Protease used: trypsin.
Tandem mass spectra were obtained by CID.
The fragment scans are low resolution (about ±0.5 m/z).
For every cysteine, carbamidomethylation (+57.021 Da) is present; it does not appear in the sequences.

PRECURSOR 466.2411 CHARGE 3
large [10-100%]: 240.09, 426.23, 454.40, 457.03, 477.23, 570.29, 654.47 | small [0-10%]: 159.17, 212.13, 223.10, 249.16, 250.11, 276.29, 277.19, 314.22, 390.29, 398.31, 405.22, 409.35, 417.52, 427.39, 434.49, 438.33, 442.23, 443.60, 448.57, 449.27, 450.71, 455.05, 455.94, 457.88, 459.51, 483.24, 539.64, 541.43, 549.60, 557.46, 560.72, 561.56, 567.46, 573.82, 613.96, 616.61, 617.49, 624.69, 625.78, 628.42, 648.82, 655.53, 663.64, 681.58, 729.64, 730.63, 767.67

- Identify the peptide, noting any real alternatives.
  EQWGSLEEFK(+8)K(+8) (prob. 0.99)

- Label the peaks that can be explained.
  {"570.29": "y9++", "477.23": "y8++", "240.09": "b2-H2O", "426.23": "b3-H2O", "448.57": "y7++", "405.22": "y6++", "159.17": "Imm-W", "427.39": "b3-H2O iso1"}

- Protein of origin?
  Superoxide dismutase [Mn/Fe] 1 (sodA, P0A0J1), residues 104 to 114.

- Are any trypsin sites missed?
  No missed sites.

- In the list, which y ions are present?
  y6, y7, y8 and y9.

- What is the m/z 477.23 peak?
  mz=477.23; ion=y8++; description=the last 8 residues (GSLEEFKK), charge 2+